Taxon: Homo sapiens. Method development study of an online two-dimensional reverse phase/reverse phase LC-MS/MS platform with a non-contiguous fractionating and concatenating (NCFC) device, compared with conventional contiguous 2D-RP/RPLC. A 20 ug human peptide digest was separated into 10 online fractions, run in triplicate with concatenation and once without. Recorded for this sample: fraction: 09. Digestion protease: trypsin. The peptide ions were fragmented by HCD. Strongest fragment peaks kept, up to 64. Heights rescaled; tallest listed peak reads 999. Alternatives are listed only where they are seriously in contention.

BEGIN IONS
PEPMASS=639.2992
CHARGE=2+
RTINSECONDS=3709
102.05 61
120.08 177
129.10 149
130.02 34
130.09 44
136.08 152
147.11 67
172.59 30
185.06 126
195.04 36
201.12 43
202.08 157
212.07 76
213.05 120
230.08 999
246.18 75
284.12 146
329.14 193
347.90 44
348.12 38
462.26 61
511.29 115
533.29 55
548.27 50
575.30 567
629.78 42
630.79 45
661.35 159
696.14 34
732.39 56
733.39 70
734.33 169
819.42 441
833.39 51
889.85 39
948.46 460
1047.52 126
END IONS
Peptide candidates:
1) DNVESAQASEVK via the M+1 peak (prob. 90%)
PTMs: none | Intensity explained: 63% | Cleavages seen: 9 of 11 | Neutral mass: 1276.584 Da (M+1 peak)
Identified fragments:
* 147.11 = y1 +K
* 246.18 = y2 +V
* 462.26 = y4 +SE
* 533.29 = y5 +A
* 661.35 = y6 +Q
* 732.39 = y7 +A
* 819.42 = y8 +S
* 948.46 = y9 +E
* 1047.52 = y10 +V
* 230.08 = b2 +DN
* 329.14 = b3 +V
* 129.10 = y1-18
* 130.09 = y1-17
* 212.07 = b2-18
* 213.05 = b2-17
* 202.08 = a2
* 102.05 = imm E
* 733.39 = y7 13C